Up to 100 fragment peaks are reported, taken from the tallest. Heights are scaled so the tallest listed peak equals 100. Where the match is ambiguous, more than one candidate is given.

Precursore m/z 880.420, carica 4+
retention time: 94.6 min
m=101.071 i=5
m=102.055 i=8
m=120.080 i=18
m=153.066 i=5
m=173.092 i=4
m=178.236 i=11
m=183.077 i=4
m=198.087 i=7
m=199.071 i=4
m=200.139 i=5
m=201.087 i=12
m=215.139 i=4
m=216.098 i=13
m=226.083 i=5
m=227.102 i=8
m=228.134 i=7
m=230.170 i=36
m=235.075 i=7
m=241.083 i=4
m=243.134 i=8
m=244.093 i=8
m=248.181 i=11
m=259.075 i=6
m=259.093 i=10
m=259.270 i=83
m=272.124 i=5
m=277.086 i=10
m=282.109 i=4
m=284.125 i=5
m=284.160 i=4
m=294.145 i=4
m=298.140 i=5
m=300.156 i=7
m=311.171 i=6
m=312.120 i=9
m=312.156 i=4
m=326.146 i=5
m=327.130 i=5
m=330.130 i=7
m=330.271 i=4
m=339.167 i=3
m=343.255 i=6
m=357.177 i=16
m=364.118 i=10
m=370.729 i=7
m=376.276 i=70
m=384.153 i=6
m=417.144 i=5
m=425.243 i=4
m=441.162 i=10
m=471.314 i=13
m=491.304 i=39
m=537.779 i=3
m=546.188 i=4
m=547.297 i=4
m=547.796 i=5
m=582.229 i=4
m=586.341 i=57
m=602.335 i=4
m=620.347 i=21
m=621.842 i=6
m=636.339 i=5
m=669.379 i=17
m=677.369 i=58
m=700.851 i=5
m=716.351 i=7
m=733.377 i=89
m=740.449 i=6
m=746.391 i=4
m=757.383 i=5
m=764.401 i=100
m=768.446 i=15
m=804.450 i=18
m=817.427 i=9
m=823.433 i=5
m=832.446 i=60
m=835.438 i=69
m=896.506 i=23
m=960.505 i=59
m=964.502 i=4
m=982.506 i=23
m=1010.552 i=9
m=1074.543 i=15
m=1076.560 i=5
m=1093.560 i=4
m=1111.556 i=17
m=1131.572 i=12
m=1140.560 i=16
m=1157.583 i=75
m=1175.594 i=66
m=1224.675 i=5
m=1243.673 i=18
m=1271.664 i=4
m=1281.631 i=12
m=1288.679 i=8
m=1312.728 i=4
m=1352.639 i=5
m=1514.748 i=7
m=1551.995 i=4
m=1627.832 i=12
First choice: [TMT6plex]-LQDM[Oxidation]VQNTIENIEEAEASM[Oxidation]EFASGEDK[TMT6plex]
Confidence: 99%
Other contenders: none
Modifications: a TMT 6/10/11-plex tag on the N-terminus, oxidation on M4, oxidation on M19 and a TMT 6/10/11-plex tag on K27
Calculated mass: 3517.6482 Da
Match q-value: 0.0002
Source protein: Small, acid-soluble spore protein Tlp (tlp, Q45060)
Protein's organism: Bacillus subtilis
Precursor neutral mass: 3517.651 Da
Peak assignments: 101.071 (immonium Q), 102.055 (immonium E), 120.080 (immonium F), 173.092 (internal EA-28), 183.077 (internal EA-18), 198.087 (internal NT-18), 200.139 (internal VQ-28), 201.087 (internal EA), 215.139 (internal TI), 216.098 (internal NT), 228.134 (internal VQ), 230.170 (tag ion), 235.075 (internal SM[Oxidation]), 241.083 (internal EE-18), 243.134 (internal IE), 244.093 (internal QD), 259.075 (internal M[Oxidation]E-18), 259.093 (internal EE), 272.124 (internal AEA), 277.086 (internal M[Oxidation]E), 312.120 (internal EEA-18), 330.130 (internal EEA), 339.167 (internal IEN-18), 343.255 (b1), 357.177 (internal IEN), 364.118 (internal SM[Oxidation]E), 376.276 (y1), 471.314 (b2), 491.304 (y2), 586.341 (b3), 602.335 (y3-18), 620.347 (y3), 669.379 (b4-64), 677.369 (y4), 716.351 (b4-17), 733.377 (b4), 746.391 (y5-18), 764.401 (y5), 768.446 (b5-64), 804.450 (a5), 817.427 (y6-18), 832.446 (b5), 835.438 (y6), 896.506 (b6-64), 960.505 (b6), 964.502 (y7-18), 982.506 (y7), 1010.552 (b7-64), 1074.543 (b7), 1111.556 (y8), 1157.583 (b8-18), 1175.594 (b8), 1224.675 (b9-64), 1271.664 (b9-17), 1288.679 (b9), 1514.748 (b11-17), 1627.832 (b12-17)

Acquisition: Sample: Bacillus subtilis PY79. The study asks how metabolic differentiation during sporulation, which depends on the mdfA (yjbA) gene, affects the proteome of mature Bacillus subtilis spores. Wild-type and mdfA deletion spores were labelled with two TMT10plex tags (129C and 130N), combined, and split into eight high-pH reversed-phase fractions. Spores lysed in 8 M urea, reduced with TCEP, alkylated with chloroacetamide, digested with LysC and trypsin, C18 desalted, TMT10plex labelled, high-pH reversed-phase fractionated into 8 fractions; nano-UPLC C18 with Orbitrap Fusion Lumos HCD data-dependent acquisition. Sample conditions: strain: PY79; material: mature spores; extract: high pH reversed-phase peptide fraction; fraction: 1. The protein sample was treated with trypsin for digestion.